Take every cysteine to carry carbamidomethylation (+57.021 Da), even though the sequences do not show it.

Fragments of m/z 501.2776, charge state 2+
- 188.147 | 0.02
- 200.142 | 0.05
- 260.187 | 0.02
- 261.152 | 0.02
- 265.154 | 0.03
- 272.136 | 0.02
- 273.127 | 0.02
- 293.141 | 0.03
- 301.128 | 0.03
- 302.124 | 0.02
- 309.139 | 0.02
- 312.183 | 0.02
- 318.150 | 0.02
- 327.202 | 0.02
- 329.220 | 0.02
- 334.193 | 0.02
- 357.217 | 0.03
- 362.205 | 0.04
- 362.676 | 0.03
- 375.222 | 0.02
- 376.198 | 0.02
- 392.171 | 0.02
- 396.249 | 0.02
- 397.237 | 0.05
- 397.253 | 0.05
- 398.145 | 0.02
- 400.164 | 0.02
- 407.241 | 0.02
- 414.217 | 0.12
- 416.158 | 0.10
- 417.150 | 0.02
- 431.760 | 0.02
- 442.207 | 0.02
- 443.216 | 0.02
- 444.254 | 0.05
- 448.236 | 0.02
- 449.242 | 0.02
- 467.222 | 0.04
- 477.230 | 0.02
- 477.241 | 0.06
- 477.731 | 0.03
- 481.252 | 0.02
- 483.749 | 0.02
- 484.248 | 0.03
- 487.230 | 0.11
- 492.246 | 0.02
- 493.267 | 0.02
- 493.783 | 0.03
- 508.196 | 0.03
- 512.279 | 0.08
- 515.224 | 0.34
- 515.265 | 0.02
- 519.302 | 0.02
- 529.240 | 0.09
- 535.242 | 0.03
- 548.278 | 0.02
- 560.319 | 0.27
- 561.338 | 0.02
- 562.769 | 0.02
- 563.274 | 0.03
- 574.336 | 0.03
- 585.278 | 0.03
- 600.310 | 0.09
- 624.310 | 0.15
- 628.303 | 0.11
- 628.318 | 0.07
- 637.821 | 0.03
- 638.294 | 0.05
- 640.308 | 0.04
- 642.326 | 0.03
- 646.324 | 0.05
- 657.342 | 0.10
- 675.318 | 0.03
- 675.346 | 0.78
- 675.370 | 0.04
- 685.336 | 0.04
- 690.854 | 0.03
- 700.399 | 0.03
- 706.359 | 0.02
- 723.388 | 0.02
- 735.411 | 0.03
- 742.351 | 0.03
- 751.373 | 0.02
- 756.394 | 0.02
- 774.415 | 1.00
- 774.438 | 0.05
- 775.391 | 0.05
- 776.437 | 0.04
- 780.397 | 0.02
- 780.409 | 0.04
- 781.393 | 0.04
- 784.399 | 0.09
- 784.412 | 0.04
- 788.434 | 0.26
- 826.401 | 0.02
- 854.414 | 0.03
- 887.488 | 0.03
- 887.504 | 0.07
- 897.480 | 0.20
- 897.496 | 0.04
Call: NLVDYHLK (confidence 99%)
Chemical formula: C46H72N12O13
Theoretical neutral mass: 1000.5342 Da
Precursor mass error: +6.5 ppm
Explained intensity: 49%
Bonds covered: 6 of 7
Source protein: Bifunctional protein GlmU (NEF87_004331, A0ABY6HZN9)
Protein positions: 139-146
Taxon: Candidatus Lokiarchaeum
Order not fixed by the main ion series: L7-K8
Annotation:
* 200.142 = a2
* 327.202 = b3
* 362.676 = b6-H2O++
* 397.253 = y3
* 414.217 = internal YHL
* 416.158 = internal DYH
* 444.254 = y7++
* 515.224 = internal VDYH
* 529.240 = internal DYHL
* 560.319 = y4
* 657.342 = y5-H2O
* 675.346 = y5
* 742.351 = b6
* 774.415 = y6
* 887.504 = y7

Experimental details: Sample origin: Candidatus Lokiarchaeum ossiferum. Sample details: material: formaldehyde-crosslinked cell lysate; treatment: IgG beads (control); extract: immunoprecipitation, on-bead digest. Digested with trypsin. Instrument used: timsTOF HT.